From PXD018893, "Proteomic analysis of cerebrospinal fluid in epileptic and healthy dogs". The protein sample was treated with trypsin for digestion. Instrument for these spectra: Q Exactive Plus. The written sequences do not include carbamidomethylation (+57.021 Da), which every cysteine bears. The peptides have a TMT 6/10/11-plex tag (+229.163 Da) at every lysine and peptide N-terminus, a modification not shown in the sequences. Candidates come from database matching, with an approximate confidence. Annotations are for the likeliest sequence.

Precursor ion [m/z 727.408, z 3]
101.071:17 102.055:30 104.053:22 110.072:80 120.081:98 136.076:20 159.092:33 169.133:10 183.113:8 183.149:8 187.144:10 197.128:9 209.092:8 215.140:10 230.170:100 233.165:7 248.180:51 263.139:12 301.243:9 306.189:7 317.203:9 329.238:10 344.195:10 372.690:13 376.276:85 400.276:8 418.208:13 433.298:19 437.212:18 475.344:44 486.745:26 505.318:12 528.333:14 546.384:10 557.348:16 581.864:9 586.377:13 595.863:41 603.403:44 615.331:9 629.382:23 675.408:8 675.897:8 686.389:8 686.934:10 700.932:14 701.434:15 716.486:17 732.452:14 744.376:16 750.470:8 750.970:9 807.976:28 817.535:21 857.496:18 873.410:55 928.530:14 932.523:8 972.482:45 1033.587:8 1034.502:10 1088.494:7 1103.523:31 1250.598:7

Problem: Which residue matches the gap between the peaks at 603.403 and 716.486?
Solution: The gap equals 113.083 and corresponds to leucine or isoleucine (L/I), which has a residue mass of 113.084.

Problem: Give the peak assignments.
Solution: Q immonium (101.071), E immonium (102.055), M immonium (104.053), F immonium (120.081), internal-LT-CO (187.144), internal-LT-H2O (197.128), internal-LT (215.140), tag ion (230.170), b1 (317.203), y1 (376.276), y2 (475.344), y3-NH3 (586.377), y8-H2O++ (595.863), y3 (603.403), b4 (615.331), y4 (716.486), b5 (744.376), y5 (817.535), b6 (873.410), b7 (972.482), b8 (1103.523), b9 (1250.598)

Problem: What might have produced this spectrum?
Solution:
  SPSNEEVMFLTIQVK (very high)

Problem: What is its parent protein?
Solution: Alpha-2-macroglobulin (A2M, A0A8C0PDB0), residues 94 to 108.

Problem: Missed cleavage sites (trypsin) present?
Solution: None.

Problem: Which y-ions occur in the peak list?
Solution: y1, y2, y3, y4 and y5.

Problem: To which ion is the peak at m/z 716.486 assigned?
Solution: m/z 716.486 is labelled y4, which refers to the last 4 residues (IQVK), charge 1+.